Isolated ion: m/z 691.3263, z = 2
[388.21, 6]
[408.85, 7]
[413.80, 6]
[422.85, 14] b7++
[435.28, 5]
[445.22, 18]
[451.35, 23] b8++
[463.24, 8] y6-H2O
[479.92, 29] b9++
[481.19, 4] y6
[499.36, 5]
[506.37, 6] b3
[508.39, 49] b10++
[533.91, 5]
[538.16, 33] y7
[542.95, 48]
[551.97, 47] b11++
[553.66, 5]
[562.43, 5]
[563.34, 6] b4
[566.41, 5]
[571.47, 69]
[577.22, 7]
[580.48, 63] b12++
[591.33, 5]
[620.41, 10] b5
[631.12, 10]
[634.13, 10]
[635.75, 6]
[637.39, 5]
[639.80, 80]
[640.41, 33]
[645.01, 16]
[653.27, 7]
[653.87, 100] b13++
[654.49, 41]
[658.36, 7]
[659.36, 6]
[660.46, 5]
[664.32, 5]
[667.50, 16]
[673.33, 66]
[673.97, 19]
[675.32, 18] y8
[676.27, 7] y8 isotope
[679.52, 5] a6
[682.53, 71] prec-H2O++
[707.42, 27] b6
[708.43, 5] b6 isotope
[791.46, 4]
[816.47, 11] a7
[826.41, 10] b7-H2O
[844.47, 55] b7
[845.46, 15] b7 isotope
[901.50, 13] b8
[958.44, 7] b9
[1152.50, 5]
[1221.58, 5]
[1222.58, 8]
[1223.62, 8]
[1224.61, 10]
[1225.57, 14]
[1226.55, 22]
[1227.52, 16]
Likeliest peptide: [TMTpro]-GGSGGSHGGGSGFG
Certainty: 0.99
Modifications: a TMTpro tag on the N-terminus
Calculated mass: 1380.6343 Da
Mass error: +2.7 ppm
Explained intensity: 51%
Bond coverage: 11 of 13
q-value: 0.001
Protein's organism: Homo sapiens
Measured neutral mass: 1380.638 Da
Specificity: one end was not made by the enzyme

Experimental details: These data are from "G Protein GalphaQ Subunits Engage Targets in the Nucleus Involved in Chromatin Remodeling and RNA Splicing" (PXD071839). Derived from Homo sapiens. Conditions of this sample: strain: HEK293A; material: cells; extract: streptavidin pulldown of biotinylated proteins; multiplexed conditions: Galphaq(Q209L)-TurboID, Galphaq(wild type)-TurboID, TurboID-CaaX control. Enzyme: trypsin. Mass spectrometer: Orbitrap Fusion. Fragmentation method: CID. Fragment masses are of low resolution, good to about 0.5 m/z.